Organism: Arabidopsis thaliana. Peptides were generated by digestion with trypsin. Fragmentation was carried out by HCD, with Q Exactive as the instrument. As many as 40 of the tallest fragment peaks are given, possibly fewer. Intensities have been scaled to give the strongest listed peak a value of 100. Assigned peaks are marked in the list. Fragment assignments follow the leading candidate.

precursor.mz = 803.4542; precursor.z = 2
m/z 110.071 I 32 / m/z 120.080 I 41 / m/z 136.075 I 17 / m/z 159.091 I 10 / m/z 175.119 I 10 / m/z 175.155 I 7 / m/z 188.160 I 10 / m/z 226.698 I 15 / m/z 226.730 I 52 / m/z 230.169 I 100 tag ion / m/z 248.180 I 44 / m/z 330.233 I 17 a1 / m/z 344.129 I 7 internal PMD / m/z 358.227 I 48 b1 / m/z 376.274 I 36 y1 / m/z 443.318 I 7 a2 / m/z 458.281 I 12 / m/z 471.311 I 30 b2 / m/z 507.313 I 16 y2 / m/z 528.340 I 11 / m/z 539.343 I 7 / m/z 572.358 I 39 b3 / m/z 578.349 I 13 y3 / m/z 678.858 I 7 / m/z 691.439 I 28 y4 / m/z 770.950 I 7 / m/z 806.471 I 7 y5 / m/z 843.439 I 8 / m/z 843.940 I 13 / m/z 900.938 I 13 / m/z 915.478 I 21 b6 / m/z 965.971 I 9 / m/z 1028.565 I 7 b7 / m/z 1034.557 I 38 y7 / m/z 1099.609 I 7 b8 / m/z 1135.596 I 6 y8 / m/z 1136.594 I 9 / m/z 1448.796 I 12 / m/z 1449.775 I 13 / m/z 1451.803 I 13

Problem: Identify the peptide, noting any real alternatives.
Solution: [TMT6plex]-QLTPMDLAMK[TMT6plex], probability 99%

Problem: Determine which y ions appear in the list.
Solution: y1, y2, y3, y4, y5, y7 and y8.

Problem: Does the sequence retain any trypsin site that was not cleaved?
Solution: None present.